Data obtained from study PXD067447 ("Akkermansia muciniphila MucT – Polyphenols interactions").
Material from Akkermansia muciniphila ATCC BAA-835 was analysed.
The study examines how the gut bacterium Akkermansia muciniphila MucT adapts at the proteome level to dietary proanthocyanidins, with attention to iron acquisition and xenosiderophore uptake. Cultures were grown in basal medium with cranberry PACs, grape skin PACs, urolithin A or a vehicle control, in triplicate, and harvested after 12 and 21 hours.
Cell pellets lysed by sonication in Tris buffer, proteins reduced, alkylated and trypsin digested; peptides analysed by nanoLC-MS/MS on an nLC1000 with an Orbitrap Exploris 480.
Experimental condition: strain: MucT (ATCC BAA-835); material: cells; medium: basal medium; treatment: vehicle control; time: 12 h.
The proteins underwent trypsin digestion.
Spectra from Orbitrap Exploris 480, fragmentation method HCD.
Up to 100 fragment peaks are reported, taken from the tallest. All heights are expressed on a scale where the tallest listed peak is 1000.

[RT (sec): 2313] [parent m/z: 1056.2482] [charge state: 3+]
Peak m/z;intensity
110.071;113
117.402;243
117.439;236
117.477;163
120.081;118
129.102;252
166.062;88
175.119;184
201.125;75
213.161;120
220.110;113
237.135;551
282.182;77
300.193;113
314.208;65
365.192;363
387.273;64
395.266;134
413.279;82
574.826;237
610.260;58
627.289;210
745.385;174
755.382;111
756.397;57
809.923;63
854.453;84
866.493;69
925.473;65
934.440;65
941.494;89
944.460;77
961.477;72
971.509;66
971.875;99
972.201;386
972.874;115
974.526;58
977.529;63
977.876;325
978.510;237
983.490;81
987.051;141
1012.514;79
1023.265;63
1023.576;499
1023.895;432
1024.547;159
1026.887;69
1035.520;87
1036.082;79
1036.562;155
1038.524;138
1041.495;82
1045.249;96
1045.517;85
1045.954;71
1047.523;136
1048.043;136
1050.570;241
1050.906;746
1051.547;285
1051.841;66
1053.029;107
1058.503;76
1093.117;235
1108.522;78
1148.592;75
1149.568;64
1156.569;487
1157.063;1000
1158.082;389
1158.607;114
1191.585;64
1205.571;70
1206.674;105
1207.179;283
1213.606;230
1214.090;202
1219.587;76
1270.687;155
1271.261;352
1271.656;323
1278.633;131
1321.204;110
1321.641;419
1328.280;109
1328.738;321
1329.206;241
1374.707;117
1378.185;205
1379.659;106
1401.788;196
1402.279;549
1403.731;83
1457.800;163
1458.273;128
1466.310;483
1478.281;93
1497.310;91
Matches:
  VHQFDKVELVQILKPEDSFRELEVLR | 0.90
Modifications: none
Formula: C144H232N38O42
Mass error: +1.3 ppm
Source protein: Serine--tRNA ligase (serS, B2UPP6)
Measured neutral mass: 3165.723 Da
Order not shown by the fragments: V1-H2, F4-D5, V10-K14, P15-D17, S18-E23, V24-L25
Labelled peaks:
* 175.119 = y(1)
* 387.273 = y(3)
* 574.826 = y(9)²⁺
* 745.385 = y(12)²⁺
* 1036.082 = y(17)²⁺
* 1206.674 = y(20)²⁺
* 1401.788 = y(23)²⁺
* 237.135 = b(2)
* 365.192 = b(3)
* 627.289 = b(5)
* 755.382 = b(6)
* 854.453 = b(7)
* 983.490 = b(8)
* 1374.707 = y(11)-H2O
* 977.529 = y(16)-H2O²⁺
* 610.260 = b(5)-NH3
* 1050.570 = prec-NH3³⁺
* 110.071 = imm H
* 120.081 = imm F
* 1050.906 = prec-NH3³⁺ 13C
* 1207.179 = y(20)²⁺ 13C
* 1402.279 = y(23)²⁺ 13C